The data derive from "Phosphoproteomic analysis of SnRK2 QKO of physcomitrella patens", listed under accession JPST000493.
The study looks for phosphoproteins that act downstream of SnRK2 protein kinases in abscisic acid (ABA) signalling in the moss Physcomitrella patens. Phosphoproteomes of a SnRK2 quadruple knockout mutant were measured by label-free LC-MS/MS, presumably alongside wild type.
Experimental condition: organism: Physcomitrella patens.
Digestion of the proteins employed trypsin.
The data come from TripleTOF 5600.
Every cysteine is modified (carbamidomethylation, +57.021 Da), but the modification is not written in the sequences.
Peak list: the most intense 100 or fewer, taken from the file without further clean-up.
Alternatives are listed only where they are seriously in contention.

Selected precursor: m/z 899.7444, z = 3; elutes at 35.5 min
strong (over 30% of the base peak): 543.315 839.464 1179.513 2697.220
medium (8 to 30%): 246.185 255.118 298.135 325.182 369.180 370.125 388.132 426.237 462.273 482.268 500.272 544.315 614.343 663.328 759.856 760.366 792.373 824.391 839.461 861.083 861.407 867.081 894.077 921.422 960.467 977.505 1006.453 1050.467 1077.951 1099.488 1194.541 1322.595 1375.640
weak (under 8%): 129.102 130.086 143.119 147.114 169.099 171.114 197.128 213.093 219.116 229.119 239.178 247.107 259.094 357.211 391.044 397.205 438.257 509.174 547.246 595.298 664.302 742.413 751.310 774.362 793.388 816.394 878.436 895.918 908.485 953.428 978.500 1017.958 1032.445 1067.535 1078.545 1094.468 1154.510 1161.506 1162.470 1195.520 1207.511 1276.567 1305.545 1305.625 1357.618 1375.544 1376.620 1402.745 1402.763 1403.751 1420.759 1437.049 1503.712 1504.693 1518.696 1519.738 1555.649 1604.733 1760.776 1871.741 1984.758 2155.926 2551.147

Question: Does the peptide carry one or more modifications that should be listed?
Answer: Yes, record phosphorylation on S16.

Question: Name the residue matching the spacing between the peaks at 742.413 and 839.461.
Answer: The step is 97.048; proline (P) has residue mass 97.053 and matches it.

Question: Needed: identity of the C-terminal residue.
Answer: The residue is lysine (K).

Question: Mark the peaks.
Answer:
129.102  y(1)-H2O
130.086  y(1)-NH3
143.119  a(2)
147.114  y(1)
169.099  int. AP
171.114  b(2)
197.128  int. PV
229.119  int. EV
246.185  y(2)
259.094  int. EE
357.211  y(3)-H2O
369.180  int. APAE
426.237  int. PVQT
482.268  b(5)-H2O
500.272  b(5)
543.315  y(5)
544.315  y(5) 13C
547.246  y(10) 2+
614.343  y(6)
663.328  b(6)
742.413  y(7)
759.856  y(14) 2+
774.362  b(7)-H2O
792.373  b(7)
824.391  y(15) 2+
839.461  y(8)
867.081  p-H3PO4 3+
894.077  p-NH3 3+
908.485  y(9)-H3PO4
921.422  b(8)
953.428  y(17) 2+
1006.453  y(9)
1017.958  y(18) 2+
1032.445  b(9)-H2O
1050.467  b(9)
1099.488  y(19) 2+
1161.506  b(10)-H2O
1179.513  b(10)
1194.541  y(11)
1207.511  y(21) 2+
1276.567  b(11)
1322.595  y(12)
1357.618  b(12)-H2O
1375.640  b(12)
1420.759  y(14)-H3PO4
1503.712  b(13)
1518.696  y(14)
1604.733  b(14)
1760.776  b(16)-H3PO4
2551.147  b(23)
2697.220  p

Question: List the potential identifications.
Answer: AVISEYEEEEPVQTSS[Phospho]PQAPAEVK 98%